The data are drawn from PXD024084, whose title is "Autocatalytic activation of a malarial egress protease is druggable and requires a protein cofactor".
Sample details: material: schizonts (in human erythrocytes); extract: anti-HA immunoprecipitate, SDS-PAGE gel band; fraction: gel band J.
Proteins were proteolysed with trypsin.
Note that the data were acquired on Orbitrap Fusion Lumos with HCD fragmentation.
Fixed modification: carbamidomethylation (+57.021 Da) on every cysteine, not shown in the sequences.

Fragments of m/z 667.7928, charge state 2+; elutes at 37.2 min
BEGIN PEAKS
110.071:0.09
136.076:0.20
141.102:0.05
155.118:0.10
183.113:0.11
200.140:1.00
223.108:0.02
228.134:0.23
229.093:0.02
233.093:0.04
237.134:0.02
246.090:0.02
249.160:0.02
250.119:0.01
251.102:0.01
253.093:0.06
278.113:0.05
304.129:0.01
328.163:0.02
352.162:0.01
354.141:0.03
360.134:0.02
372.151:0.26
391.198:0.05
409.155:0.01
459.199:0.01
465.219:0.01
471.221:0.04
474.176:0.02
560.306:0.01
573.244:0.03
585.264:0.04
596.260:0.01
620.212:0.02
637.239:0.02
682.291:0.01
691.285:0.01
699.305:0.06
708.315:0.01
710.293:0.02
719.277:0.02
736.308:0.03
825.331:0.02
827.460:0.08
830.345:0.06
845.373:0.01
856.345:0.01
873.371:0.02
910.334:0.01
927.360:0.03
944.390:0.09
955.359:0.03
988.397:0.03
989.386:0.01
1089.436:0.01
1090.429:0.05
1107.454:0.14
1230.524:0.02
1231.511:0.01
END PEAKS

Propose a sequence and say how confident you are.
NIYNMNNVHDT
Assignment confidence: secure, 99%

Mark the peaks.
[(372.151, "y3"), (471.221, "y4"), (585.264, "y5"), (699.305, "y6"), (830.345, "y7"), (944.390, "y8"), (1107.454, "y9"), (228.134, "b2"), (391.198, "b3"), (354.141, "y3-H2O"), (927.360, "y8-NH3"), (1089.436, "y9-H2O"), (1090.429, "y9-NH3"), (200.140, "a2"), (229.093, "internal NN"), (237.134, "internal VH"), (246.090, "internal NM"), (250.119, "internal YN-CO"), (253.093, "internal HD"), (278.113, "internal YN"), (328.163, "internal NNV"), (352.162, "internal VHD"), (360.134, "internal NMN"), (409.155, "internal YNM"), (459.199, "internal MNNV"), (465.219, "internal NNVH"), (474.176, "internal NMNN"), (110.071, "H immonium"), (136.076, "Y immonium")]